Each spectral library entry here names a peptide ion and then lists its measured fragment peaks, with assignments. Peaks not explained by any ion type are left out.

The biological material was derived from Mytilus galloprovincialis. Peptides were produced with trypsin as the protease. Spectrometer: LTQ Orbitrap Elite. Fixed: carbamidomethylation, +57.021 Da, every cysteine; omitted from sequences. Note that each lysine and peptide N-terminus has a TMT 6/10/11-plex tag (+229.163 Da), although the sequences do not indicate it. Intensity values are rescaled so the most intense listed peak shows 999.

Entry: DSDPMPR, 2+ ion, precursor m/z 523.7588
moz:112.086 intensity:33 ion:immonium R-NH3
moz:158.092 intensity:52 ion:y1-NH3
moz:175.118 intensity:142 ion:y1
moz:201.105 intensity:69 ion:int PM-CO
moz:229.100 intensity:55 ion:int PM
moz:230.169 intensity:199 ion:cleaved tag
moz:255.144 intensity:445 ion:y2-NH3
moz:272.171 intensity:176 ion:y2
moz:345.195 intensity:69 ion:b1
moz:386.185 intensity:59 ion:y3-NH3
moz:403.210 intensity:32 ion:y3
moz:404.233 intensity:40 ion:a2
moz:432.228 intensity:88 ion:b2
moz:483.237 intensity:39 ion:y4-NH3
moz:500.263 intensity:999 ion:y4
moz:547.254 intensity:781 ion:b3
moz:644.308 intensity:58 ion:b4
moz:702.322 intensity:42 ion:y6
Match confidence: 0.99

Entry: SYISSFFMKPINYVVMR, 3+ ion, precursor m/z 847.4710
moz:120.081 intensity:237 ion:immonium F
moz:136.077 intensity:290 ion:immonium Y
moz:175.120 intensity:225 ion:y1
moz:230.172 intensity:999 ion:cleaved tag
moz:289.210 intensity:95 ion:a1
moz:317.204 intensity:264 ion:b1
moz:325.189 intensity:117 ion:int PIN
moz:452.274 intensity:131 ion:a2
moz:480.269 intensity:234 ion:b2
moz:593.356 intensity:169 ion:b3
moz:680.384 intensity:139 ion:b4
moz:749.406 intensity:153 ion:b5-H2O
moz:767.417 intensity:200 ion:b5
moz:775.431 intensity:89 ion:b9 2+
moz:781.406 intensity:153 ion:y6
moz:914.489 intensity:88 ion:b6
moz:991.548 intensity:379 ion:y8
moz:1626.902 intensity:161 ion:y11
Match confidence: 0.99

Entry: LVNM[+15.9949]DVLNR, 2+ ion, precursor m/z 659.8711
moz:175.119 intensity:343 ion:y1
moz:230.170 intensity:999 ion:cleaved tag
moz:272.135 intensity:163 ion:y2-NH3
moz:315.259 intensity:257 ion:a1
moz:343.254 intensity:364 ion:b1
moz:385.219 intensity:70 ion:y3-NH3
moz:414.328 intensity:127 ion:a2
moz:442.322 intensity:220 ion:b2
moz:501.314 intensity:483 ion:y4
moz:528.370 intensity:211 ion:a3
moz:556.365 intensity:210 ion:b3
moz:599.314 intensity:62 ion:y5-NH3
moz:616.341 intensity:135 ion:y5
moz:754.428 intensity:558 ion:b5-CH4SO
moz:813.418 intensity:118 ion:y7-CH4SO
moz:818.431 intensity:68 ion:b5
moz:853.498 intensity:113 ion:b6-CH4SO
moz:912.489 intensity:155 ion:y8-CH4SO
Match confidence: 0.99

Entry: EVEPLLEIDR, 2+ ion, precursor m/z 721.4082
moz:175.119 intensity:999 ion:y1
moz:230.170 intensity:563 ion:cleaved tag
moz:273.119 intensity:180 ion:y2-NH3
moz:331.218 intensity:333 ion:a1
moz:359.212 intensity:459 ion:b1
moz:403.229 intensity:298 ion:y3
moz:430.285 intensity:121 ion:a2
moz:453.270 intensity:299 ion:int EPLL
moz:458.280 intensity:282 ion:b2
moz:587.323 intensity:637 ion:b3
moz:645.353 intensity:162 ion:y5
moz:684.373 intensity:112 ion:b4
moz:797.461 intensity:503 ion:b5
moz:855.491 intensity:592 ion:y7
moz:1083.597 intensity:208 ion:y9
Match confidence: 0.99